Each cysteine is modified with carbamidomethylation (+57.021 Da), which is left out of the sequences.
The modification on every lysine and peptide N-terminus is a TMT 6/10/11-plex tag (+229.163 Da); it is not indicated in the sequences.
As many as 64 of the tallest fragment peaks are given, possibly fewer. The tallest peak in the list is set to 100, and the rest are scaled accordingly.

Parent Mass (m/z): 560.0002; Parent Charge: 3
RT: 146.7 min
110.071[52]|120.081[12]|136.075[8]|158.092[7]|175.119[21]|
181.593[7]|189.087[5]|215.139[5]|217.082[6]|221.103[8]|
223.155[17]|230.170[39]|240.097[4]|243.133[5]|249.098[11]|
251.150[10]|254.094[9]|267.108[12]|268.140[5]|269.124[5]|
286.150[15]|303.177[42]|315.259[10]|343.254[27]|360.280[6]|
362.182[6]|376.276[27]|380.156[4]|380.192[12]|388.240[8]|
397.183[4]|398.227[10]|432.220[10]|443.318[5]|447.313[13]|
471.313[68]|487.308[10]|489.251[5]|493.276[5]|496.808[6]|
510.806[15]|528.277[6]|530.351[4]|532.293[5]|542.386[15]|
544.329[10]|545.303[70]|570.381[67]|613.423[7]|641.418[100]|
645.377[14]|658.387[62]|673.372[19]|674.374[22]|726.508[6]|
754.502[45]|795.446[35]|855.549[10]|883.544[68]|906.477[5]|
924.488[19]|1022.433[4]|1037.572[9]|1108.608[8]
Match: LQVALEHILEQR, probability 99%
Mods: only the fixed ones
Formula: C72[13C]4H129N20[15N]O21
Calculated mass: 1676.9776 Da
Intensity explained: 80%
Neutral mass: 1676.979 Da
Residues the ladder does not order: none
Peak annotations:
110.07: immonium H
158.09: y1-NH3
175.12: y1
215.14: int LE-CO
223.16: int HI-CO
230.17: intact tag
243.13: int LE
249.10: int EH-H2O
251.15: int HI
267.11: int EH
286.15: y2-NH3
303.18: y2
315.26: a1
343.25: b1
362.18: int LEH-H2O
380.19: int LEH
398.23: y6++
432.22: y3
443.32: a2
471.31: b2
493.28: int LEHI
510.81: b7++
528.28: y4-NH3
542.39: a3
545.30: y4
570.38: b3
613.42: a4
641.42: b4
658.39: y5
726.51: a5
754.50: b5
795.45: y6
855.55: a6
883.54: b6
906.48: y7-H2O
924.49: y7
1037.57: y8
1108.61: y9

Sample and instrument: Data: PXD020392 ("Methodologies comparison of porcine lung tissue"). The sample under study is from Sus scrofa domesticus. Lung proteins extracted by boiling in SDS/NP-40 lysis buffer, BCA and in-gel quantitation, TMT 11-plex labelling, peptide fractionation, Orbitrap LC-MS with MS2, SPS-MS3 or RTS-MS3 acquisition. Sample conditions: material: lung tissue; tmt mix: control and hydrogen sulfide inhalation lung samples; fraction: fraction 4. The sample was digested using trypsin. Measured on Orbitrap Fusion Lumos (HCD).